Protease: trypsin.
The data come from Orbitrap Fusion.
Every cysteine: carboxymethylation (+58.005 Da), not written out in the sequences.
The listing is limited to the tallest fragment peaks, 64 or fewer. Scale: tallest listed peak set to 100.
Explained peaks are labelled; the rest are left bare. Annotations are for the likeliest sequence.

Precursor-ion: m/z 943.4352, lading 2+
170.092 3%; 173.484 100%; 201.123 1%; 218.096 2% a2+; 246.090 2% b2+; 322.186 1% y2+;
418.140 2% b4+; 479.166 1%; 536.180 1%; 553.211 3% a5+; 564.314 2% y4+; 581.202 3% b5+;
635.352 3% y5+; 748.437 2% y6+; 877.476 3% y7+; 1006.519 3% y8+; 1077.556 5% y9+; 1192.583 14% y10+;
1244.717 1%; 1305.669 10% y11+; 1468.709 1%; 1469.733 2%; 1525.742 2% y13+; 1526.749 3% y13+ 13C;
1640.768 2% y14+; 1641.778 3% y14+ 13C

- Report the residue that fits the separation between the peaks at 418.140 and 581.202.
  The interval measures 163.062 and matches tyrosine (Y), residue mass 163.063.

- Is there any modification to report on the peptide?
  Nope.

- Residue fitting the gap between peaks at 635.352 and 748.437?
  The observed gap, 113.085, agrees with the residue mass of leucine or isoleucine (L/I), 113.084.

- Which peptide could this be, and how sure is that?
  NMDGYIDAEELAEIFR
Chance of being right: 0.99